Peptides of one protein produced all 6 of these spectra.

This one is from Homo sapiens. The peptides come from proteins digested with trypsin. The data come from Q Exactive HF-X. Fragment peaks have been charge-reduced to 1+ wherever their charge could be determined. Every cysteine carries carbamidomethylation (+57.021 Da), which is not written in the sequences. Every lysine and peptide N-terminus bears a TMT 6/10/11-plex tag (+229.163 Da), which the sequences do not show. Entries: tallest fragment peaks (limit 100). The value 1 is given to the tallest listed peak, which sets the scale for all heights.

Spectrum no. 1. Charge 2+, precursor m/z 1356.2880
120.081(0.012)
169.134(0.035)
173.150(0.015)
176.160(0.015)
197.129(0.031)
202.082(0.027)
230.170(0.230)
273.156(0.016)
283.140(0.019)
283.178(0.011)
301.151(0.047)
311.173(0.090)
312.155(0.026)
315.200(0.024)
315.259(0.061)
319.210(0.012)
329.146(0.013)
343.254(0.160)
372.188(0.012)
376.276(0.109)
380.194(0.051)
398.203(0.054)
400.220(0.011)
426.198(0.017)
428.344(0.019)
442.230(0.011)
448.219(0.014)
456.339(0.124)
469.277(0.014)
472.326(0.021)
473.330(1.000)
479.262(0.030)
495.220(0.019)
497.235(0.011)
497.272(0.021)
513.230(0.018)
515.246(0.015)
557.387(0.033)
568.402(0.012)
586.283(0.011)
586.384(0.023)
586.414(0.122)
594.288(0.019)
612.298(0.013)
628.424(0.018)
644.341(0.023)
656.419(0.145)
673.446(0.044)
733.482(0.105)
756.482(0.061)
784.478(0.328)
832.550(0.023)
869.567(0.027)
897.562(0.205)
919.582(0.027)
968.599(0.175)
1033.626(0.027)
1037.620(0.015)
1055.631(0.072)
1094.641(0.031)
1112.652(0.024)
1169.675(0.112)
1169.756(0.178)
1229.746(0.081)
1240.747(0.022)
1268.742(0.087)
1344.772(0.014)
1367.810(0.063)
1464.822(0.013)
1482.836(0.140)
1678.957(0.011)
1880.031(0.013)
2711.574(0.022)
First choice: LLEAQIASGGVVDPVNSVFLPK
Confidence: near certain, 99%
Fragment matches: {"120.08": "imm F", "169.13": "int(PV-CO)", "197.13": "int(PV)", "202.08": "int(NS)", "230.17": "whole tag", "283.14": "int(VNS-H2O)", "301.15": "int(VNS)", "311.17": "int(PVN)", "312.16": "int(VDP)", "315.26": "a1", "329.15": "int(EAQ)", "343.25": "b1", "376.28": "y1", "398.20": "int(PVNS)", "400.22": "int(QIAS)", "426.20": "int(DPVN)", "428.34": "a2", "442.23": "int(LEAQ)", "448.22": "int(NSVF)", "456.34": "b2", "473.33": "y2", "497.27": "int(PVNSV)", "557.39": "a3", "568.40": "y3-H2O", "586.41": "y3", "628.42": "a4", "644.34": "int(PVNSVF)", "656.42": "b4", "733.48": "y4", "756.48": "a5", "784.48": "b5", "832.55": "y5", "869.57": "a6", "897.56": "b6", "919.58": "y6", "968.60": "b7", "1033.63": "y7", "1037.62": "b8-H2O", "1055.63": "b8", "1094.64": "b9-H2O", "1112.65": "b9", "1169.68": "b10", "1229.75": "y9", "1240.75": "a11", "1268.74": "b11", "1344.77": "y10", "1367.81": "b12", "1464.82": "b13-H2O", "1482.84": "b13", "1678.96": "b15", "1880.03": "b17", "2711.57": "precursor"}

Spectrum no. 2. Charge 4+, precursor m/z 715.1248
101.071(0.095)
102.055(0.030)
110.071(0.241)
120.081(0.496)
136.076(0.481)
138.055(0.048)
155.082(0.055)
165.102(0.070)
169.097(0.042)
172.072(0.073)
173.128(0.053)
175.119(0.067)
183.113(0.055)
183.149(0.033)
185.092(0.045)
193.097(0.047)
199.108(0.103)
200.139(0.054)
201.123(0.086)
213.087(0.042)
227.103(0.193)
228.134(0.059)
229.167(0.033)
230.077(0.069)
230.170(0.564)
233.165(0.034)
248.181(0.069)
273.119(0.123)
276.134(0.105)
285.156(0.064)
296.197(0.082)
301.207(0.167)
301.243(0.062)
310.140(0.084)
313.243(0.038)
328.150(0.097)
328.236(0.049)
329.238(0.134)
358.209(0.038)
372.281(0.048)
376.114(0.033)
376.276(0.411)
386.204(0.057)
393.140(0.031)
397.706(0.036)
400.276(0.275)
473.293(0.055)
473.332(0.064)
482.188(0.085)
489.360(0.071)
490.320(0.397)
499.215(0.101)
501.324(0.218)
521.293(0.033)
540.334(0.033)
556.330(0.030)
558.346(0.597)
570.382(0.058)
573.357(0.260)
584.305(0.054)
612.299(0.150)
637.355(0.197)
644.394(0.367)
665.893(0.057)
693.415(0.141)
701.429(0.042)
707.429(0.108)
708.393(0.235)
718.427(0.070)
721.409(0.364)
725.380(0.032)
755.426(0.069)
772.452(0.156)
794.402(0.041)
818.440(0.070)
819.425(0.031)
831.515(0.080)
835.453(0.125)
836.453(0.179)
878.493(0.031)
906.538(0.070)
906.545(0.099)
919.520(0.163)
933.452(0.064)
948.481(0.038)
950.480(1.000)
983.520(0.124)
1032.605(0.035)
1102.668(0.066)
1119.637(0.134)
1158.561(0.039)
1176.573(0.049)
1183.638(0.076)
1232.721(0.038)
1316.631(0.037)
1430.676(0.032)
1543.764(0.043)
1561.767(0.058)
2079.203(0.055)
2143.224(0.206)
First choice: AVTGYNDPETGNIISLFQAM(+15.99)NK
Confidence: near certain, 99%
Fragment matches: {"101.07": "imm Q", "102.06": "imm E", "120.08": "imm F", "136.08": "imm Y", "172.07": "int(GN)", "173.13": "int(VT-CO)", "183.11": "int(VT-H2O)", "185.09": "int(DP-CO)", "199.11": "int(PE-CO)", "200.14": "int(NI-CO)", "201.12": "int(VT)", "213.09": "int(DP)", "227.10": "int(PE)", "228.13": "int(NI)", "230.08": "int(ND)", "230.17": "whole tag", "273.12": "int(TGN)", "276.13": "int(FQ)", "285.16": "int(GNI)", "301.21": "b1", "310.14": "int(PET-H2O)", "328.15": "int(PET)", "372.28": "a2", "376.28": "y1", "386.20": "int(TGNI)", "393.14": "int(YND)", "400.28": "b2", "473.29": "y2-NH3", "473.33": "a3", "490.32": "y2", "499.22": "int(PETGN)", "501.32": "b3", "540.33": "b4-H2O", "558.35": "b4", "573.36": "y3-CH4SO", "612.30": "int(PETGNI)", "637.36": "y3", "644.39": "y4-CH4SO", "693.42": "a5", "708.39": "y4", "721.41": "b5", "772.45": "y5-CH4SO", "819.43": "y5-NH3", "835.45": "b6", "836.45": "y5", "919.52": "y6-CH4SO", "933.45": "b7-NH3", "950.48": "b7", "983.52": "y6", "1032.61": "y7-CH4SO", "1119.64": "y8-CH4SO", "1158.56": "b9-H2O", "1176.57": "b9", "1183.64": "y8", "1232.72": "y9-CH4SO", "1316.63": "b11-H2O", "1430.68": "b12-H2O", "1543.76": "b13-H2O", "1561.77": "b13"}

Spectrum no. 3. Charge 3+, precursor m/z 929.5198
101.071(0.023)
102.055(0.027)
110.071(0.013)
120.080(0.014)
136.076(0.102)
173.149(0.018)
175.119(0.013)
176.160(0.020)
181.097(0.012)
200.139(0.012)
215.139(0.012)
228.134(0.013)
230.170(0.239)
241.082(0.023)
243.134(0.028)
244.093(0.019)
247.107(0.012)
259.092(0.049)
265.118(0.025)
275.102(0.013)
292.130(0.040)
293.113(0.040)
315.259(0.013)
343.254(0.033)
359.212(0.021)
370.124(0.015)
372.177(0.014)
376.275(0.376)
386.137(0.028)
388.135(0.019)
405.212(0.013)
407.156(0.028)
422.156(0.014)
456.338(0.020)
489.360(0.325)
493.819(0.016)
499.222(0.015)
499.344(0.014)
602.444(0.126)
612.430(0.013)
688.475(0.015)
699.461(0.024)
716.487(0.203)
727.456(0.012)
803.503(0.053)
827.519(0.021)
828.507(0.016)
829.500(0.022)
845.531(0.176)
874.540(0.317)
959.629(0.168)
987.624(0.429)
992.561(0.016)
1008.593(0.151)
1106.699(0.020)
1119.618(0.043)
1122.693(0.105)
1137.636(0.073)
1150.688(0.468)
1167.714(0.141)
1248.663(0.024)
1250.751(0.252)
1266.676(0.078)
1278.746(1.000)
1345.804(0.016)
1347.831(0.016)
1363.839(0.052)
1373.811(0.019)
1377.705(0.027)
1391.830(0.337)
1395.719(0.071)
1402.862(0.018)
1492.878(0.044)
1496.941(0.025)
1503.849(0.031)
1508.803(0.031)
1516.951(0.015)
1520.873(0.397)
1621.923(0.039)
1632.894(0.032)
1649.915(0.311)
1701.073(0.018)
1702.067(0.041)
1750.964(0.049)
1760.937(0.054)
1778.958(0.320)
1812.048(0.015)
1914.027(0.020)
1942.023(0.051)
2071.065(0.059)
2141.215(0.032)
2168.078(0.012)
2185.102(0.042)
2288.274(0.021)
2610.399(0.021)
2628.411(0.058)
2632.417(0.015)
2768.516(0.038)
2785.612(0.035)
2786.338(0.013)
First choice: EKSAIYQLEEEYENLLK
Confidence: near certain, 99%
Fragment matches: {"101.07": "imm Q", "102.06": "imm E", "136.08": "imm Y", "200.14": "int(NL-CO)", "215.14": "int(LE-CO)", "228.13": "int(NL)", "230.17": "whole tag", "241.08": "int(EE-H2O)", "243.13": "int(LE)", "244.09": "int(EN)", "259.09": "int(EE)", "265.12": "int(EY-CO)", "275.10": "int(EY-H2O)", "292.13": "int(YQ)", "293.11": "int(EY)", "359.21": "b1", "370.12": "int(EEE-H2O)", "372.18": "int(LEE)", "376.28": "y1", "388.14": "int(EEE)", "405.21": "int(IYQ)", "407.16": "int(YEN)", "422.16": "int(EEY)", "489.36": "y2", "602.44": "y3", "688.48": "a2", "699.46": "y4-NH3", "716.49": "y4", "803.50": "b3", "827.52": "y5-H2O", "828.51": "y5-NH3", "845.53": "y5", "874.54": "b4", "959.63": "a5", "987.62": "b5", "1008.59": "y6", "1119.62": "y7-H2O", "1122.69": "a6", "1137.64": "y7", "1150.69": "b6", "1248.66": "y8-H2O", "1250.75": "a7", "1266.68": "y8", "1278.75": "b7", "1363.84": "a8", "1373.81": "b8-H2O", "1377.71": "y9-H2O", "1391.83": "b8", "1395.72": "y9", "1492.88": "a9", "1503.85": "b9-NH3", "1508.80": "y10", "1520.87": "b9", "1621.92": "a10", "1632.89": "b10-NH3", "1649.92": "b10", "1750.96": "a11", "1760.94": "b11-H2O", "1778.96": "b11", "1914.03": "a12", "1942.02": "b12", "2071.07": "b13", "2168.08": "b14-NH3", "2185.10": "b14"}

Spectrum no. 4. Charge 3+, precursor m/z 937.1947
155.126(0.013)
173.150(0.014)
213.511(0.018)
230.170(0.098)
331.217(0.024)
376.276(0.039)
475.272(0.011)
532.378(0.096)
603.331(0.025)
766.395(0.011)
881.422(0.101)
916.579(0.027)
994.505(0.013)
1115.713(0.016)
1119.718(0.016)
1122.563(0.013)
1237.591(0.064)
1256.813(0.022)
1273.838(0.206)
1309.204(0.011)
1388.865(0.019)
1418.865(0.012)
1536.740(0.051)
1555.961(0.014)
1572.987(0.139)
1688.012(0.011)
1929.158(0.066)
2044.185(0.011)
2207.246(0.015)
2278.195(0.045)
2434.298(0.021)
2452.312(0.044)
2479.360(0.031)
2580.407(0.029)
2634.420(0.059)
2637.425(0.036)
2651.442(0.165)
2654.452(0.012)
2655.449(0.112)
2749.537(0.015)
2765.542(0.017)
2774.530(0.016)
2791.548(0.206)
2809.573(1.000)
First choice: TGSQYDIQDAIDKGLVDRK
Confidence: near certain, 99%
Fragment matches: {"230.17": "whole tag", "331.22": "b1", "376.28": "y1", "475.27": "b3", "532.38": "y2", "603.33": "b4", "766.40": "b5", "881.42": "b6", "916.58": "y6", "994.51": "b7", "1122.56": "b8", "1237.59": "b9", "1256.81": "y7-NH3", "1273.84": "y7", "1388.87": "y8", "1536.74": "b12", "1555.96": "y10-NH3", "1572.99": "y10", "1688.01": "y11", "1929.16": "y13", "2044.19": "y14", "2207.25": "y15", "2278.20": "b17", "2434.30": "b18", "2479.36": "y18", "2809.57": "precursor"}

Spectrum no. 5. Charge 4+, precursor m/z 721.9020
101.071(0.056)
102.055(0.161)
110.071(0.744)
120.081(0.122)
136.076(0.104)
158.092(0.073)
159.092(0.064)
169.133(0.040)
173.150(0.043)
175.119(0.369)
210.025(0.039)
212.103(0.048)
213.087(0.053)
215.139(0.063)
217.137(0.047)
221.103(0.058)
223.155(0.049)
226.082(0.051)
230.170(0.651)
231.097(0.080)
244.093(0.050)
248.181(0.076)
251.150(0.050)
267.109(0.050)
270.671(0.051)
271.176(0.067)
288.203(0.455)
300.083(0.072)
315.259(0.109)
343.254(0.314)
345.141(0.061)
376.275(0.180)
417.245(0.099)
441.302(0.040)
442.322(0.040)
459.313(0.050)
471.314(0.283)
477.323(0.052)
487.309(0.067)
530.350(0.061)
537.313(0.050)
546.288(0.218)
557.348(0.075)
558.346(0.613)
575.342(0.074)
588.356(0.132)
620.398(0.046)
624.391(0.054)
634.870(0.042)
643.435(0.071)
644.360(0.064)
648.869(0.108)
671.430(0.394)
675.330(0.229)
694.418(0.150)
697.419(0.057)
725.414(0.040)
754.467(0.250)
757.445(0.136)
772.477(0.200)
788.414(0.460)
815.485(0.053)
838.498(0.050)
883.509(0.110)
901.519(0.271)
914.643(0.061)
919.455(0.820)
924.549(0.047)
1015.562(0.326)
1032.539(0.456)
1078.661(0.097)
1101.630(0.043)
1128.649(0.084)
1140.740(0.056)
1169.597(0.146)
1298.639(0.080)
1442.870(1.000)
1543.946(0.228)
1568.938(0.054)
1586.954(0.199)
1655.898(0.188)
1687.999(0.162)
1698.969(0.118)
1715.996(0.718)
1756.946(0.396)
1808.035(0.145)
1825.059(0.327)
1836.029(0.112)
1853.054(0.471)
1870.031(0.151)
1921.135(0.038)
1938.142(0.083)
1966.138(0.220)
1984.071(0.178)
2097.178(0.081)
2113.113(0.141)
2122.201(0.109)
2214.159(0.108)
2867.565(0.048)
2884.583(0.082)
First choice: LQSLTENLTKEHLMLEEELR
Confidence: near certain, 99%
Fragment matches: {"101.07": "imm Q", "102.06": "imm E", "110.07": "imm H", "158.09": "y1-NH3", "175.12": "y1", "213.09": "int(TE-H2O)", "215.14": "int(LT)", "223.16": "int(HL-CO)", "226.08": "int(EN-H2O)", "230.17": "whole tag", "231.10": "int(TE)", "244.09": "int(EN)", "251.15": "int(HL)", "267.11": "int(EH)", "271.18": "y2-NH3", "288.20": "y2", "315.26": "a1", "343.25": "b1", "345.14": "int(TEN)", "417.25": "y3", "441.30": "int(TK-H2O)", "459.31": "int(TK)", "471.31": "b2", "487.31": "int(KE)", "530.35": "a3", "546.29": "y4", "558.35": "b3", "588.36": "int(TKE)", "643.44": "a4", "671.43": "b4", "675.33": "y5", "725.41": "int(TKEH)", "754.47": "b5-H2O", "772.48": "b5", "788.41": "y6", "883.51": "b6-H2O", "901.52": "b6", "919.46": "y7", "1015.56": "b7", "1032.54": "y8", "1128.65": "b8", "1169.60": "y9", "1298.64": "y10", "1568.94": "b10-H2O", "1586.95": "b10", "1655.90": "y11", "1688.00": "a11", "1698.97": "b11-NH3", "1716.00": "b11", "1756.95": "y12", "1825.06": "a12", "1836.03": "b12-NH3", "1853.05": "b12", "1870.03": "y13", "1938.14": "a13", "1966.14": "b13", "1984.07": "y14", "2097.18": "b14", "2113.11": "y15", "2214.16": "y16", "2884.58": "precursor"}

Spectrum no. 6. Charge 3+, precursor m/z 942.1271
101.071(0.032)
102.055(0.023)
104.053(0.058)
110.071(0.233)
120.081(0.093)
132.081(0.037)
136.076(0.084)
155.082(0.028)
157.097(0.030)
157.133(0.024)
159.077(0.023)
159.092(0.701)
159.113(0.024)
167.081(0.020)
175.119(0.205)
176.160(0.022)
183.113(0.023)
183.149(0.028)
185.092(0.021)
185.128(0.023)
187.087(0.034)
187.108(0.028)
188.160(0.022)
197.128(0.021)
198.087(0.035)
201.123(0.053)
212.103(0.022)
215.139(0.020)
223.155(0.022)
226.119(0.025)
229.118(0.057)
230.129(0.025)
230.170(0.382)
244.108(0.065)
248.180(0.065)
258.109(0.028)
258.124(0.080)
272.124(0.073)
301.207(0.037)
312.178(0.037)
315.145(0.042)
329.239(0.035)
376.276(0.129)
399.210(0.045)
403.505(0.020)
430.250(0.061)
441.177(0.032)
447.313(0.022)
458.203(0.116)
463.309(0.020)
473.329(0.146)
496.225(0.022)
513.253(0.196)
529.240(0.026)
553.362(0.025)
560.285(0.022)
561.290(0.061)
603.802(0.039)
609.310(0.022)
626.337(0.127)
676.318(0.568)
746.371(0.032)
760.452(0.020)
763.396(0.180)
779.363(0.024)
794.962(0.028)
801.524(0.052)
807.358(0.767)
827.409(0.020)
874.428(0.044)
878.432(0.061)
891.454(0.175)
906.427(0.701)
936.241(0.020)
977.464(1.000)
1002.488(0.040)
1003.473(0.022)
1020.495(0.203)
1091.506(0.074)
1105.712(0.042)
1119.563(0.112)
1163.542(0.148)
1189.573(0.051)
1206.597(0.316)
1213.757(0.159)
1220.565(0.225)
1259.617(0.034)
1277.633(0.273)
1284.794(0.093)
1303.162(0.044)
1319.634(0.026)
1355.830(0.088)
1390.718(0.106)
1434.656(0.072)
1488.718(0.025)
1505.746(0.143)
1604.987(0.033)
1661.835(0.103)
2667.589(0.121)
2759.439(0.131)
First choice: AEMDMVAWGVDLASVEQHINSHR
Confidence: near certain, 99%
Fragment matches: {"101.07": "imm Q", "102.06": "imm E", "104.05": "imm M", "110.07": "imm H", "157.10": "int(GV)", "157.13": "int(LA-CO)", "159.08": "int(AS)", "159.09": "imm W", "159.11": "int(SV-CO)", "175.12": "y1", "185.13": "int(LA)", "187.11": "int(SV)", "201.12": "int(DL-CO)", "229.12": "int(DL)", "230.13": "int(AW-CO)", "230.17": "whole tag", "244.11": "int(WG)", "258.11": "int(EQ)", "258.12": "int(AW)", "272.12": "int(GVD)", "301.21": "b1", "312.18": "y2", "315.15": "int(AWG)", "399.21": "y3", "430.25": "b2", "458.20": "int(WGVD)", "496.23": "y4-NH3", "513.25": "y4", "560.29": "y9++", "561.29": "b3", "603.80": "y10++", "609.31": "y5-NH3", "626.34": "y5", "676.32": "b4", "746.37": "y6-NH3", "763.40": "y6", "779.36": "a5", "807.36": "b5", "874.43": "y7-NH3", "878.43": "a6", "891.45": "y7", "906.43": "b6", "977.46": "b7", "1002.49": "y8-H2O", "1003.47": "y8-NH3", "1020.50": "y8", "1091.51": "b18-NH3++", "1119.56": "y9", "1163.54": "b8", "1189.57": "y10-NH3", "1206.60": "y10", "1220.57": "b9", "1259.62": "y11-H2O", "1277.63": "y11", "1319.63": "b10", "1390.72": "y12", "1434.66": "b11", "1488.72": "y13-NH3", "1505.75": "y13", "1661.84": "y15"}

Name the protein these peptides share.
Desmoplakin (DSP, P15924).